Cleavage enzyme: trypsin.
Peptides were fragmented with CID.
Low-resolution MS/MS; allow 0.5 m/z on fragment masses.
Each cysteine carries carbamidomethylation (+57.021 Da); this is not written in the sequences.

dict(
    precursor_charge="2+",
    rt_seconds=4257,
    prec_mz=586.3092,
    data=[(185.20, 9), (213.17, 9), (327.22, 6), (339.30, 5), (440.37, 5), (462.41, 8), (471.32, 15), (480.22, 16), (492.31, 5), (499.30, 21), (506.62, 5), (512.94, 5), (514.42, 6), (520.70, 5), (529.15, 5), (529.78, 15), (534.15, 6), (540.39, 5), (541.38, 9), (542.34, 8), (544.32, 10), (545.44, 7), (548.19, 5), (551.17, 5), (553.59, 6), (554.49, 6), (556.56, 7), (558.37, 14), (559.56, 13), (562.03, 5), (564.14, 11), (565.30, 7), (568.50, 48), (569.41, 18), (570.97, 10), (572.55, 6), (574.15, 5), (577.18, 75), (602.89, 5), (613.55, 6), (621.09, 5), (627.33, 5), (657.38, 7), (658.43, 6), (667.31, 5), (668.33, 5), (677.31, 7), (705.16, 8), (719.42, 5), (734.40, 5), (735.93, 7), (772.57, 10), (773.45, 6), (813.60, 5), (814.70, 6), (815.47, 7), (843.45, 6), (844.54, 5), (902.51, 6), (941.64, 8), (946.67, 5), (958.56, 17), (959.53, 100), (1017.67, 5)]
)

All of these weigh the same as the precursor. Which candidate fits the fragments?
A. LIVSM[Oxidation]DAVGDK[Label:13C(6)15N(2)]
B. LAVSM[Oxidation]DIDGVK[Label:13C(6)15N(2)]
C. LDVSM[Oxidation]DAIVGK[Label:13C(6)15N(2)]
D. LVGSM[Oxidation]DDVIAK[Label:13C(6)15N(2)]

Select D (LVGSM[Oxidation]DDVIAK[Label:13C(6)15N(2)]). Totals of matched b and y ions: 4 for A, 4 for B, 5 for C and 12 for D.

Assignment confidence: 99%
What each peak is:
y6: 668.33
y8 +SM[Oxidation]: 902.51
y9 +G: 959.53
y9++: 480.22
y10++ +V: 529.78
b2 +LV: 213.17
b7: 734.40
b10 +VIA: 1017.67
y9-H2O++: 471.32
a2: 185.20
precursor-H2O++: 577.18